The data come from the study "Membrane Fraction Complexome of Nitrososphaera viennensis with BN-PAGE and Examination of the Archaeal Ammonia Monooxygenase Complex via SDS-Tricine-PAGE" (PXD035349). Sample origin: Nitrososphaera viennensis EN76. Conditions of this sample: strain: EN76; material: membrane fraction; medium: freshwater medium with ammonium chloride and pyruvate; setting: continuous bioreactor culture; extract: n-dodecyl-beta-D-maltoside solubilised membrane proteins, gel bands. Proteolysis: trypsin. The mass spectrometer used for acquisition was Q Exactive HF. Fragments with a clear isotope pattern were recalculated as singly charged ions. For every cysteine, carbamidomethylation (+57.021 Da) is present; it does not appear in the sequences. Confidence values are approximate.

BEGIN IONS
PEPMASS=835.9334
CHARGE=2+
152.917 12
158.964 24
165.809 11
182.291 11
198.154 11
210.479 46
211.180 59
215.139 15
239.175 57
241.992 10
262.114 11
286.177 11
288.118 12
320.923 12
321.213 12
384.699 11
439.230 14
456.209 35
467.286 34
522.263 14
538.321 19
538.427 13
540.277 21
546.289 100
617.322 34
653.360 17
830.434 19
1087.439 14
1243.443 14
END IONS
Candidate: (+26)-VILDASSEGGVAPGTSGK
ID confidence: 40%
Other possibilities: something unlisted (60%)
Measured neutral mass: 1669.852 Da
Labelled peaks:
- 546.289: y6
- 211.180: a2
- 239.175: b2
- 617.322: y7
- 467.286: b4
- 830.434: y10
- 538.321: b5